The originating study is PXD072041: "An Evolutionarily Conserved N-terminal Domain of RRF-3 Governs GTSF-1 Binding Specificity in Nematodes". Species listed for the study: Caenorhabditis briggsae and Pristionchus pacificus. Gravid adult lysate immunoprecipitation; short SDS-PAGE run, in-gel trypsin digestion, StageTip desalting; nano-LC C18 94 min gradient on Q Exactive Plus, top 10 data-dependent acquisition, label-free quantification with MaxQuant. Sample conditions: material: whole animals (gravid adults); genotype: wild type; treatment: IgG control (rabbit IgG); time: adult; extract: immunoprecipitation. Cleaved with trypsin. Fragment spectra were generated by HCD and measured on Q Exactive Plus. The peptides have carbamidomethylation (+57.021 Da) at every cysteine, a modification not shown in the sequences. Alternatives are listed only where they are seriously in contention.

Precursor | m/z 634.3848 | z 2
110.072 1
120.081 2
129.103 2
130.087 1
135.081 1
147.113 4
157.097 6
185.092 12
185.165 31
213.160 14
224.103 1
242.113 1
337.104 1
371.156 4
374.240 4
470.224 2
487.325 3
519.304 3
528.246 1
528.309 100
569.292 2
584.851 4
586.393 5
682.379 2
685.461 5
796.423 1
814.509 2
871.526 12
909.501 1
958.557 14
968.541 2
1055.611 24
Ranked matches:
1. VLPSGEVVLGGIK	0.99
Chemical formula: C58H102N14O17
Precursor mass error: +0.2 ppm
Share of listed intensity explained: 96%
Backbone bonds with an ion: 10 of 12
Precursor neutral mass: 1266.755 Da
Residues the ladder does not order: G10-I12
Fragment assignments:
110.072 1 ?
120.081 2 ?
129.103 2 y1-18
130.087 1 y1-17
135.081 1 ?
147.113 4 y1
157.097 6 PS-28 internal
185.092 12 PS internal
185.165 31 a2
213.160 14 b2
224.103 1 PSG-18 internal
242.113 1 PSG internal
337.104 1 ?
371.156 4 PSGE internal
374.240 4 y4
470.224 2 PSGEV internal
487.325 3 y5
519.304 3 y11-18^2
528.246 1 ?
528.309 100 y11^2
569.292 2 PSGEVV internal
584.851 4 y12^2
586.393 5 y6
682.379 2 b7
685.461 5 y7
796.423 1 ?
814.509 2 y8
871.526 12 y9
909.501 1 ?
958.557 14 y10
968.541 2 ?
1055.611 24 y11